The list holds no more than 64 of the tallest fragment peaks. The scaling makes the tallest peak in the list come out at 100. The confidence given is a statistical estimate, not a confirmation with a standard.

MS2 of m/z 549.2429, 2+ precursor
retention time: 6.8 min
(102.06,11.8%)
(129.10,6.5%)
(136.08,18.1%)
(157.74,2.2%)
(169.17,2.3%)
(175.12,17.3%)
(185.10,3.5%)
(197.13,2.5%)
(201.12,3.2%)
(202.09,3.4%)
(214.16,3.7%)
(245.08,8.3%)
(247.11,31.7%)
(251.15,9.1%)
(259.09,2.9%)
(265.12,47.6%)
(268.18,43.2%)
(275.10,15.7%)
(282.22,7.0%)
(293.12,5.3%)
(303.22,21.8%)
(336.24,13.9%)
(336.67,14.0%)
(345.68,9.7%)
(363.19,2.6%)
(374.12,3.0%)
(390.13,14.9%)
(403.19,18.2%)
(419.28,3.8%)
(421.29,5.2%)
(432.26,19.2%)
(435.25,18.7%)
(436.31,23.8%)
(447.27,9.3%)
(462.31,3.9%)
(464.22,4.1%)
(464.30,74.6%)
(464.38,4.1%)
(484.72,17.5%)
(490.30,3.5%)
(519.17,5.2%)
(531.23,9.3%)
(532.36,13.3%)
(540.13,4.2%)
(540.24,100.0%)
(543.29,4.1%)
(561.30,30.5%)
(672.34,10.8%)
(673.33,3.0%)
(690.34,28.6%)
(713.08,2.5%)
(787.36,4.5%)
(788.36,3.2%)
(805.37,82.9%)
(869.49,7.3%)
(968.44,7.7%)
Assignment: EYDEEEKR, almost certain
Monoisotopic mass: 1096.4673 Da
Error: +3.6 ppm
Explained intensity: 62%
Backbone bonds with an ion: 7 of 7
Neutral mass: 1096.471 Da
Cleavage: one end was not made by the enzyme
Order not fixed by the main ion series: none
Fragment matches: a1 (102.06), Imm-Y (136.08), y1 (175.12), internal DE (245.08), internal EE (259.09), a2 (265.12), b2-H2O (275.10), b2 (293.12), y2 (303.22), y5-H2O++ (336.67), y5++ (345.68), internal DEE (374.12), b3-H2O (390.13), y6++ (403.19), y3 (432.26), y7++ (484.72), b4-H2O (519.17), prec-H2O++ (540.24), y4-H2O (543.29), y4 (561.30), y5-H2O (672.34), y5 (690.34), y6-H2O (787.36), y6-NH3 (788.36), y6 (805.37), y7 (968.44)

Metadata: The sample was obtained from Desulfofundulus sp. TPOSR. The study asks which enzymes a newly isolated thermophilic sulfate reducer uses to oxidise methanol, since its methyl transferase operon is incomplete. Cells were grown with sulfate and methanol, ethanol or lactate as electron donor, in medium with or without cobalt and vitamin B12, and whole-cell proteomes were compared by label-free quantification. Peptides were generated by digestion with trypsin. Run on Orbitrap Exploris 480, fragmented with HCD.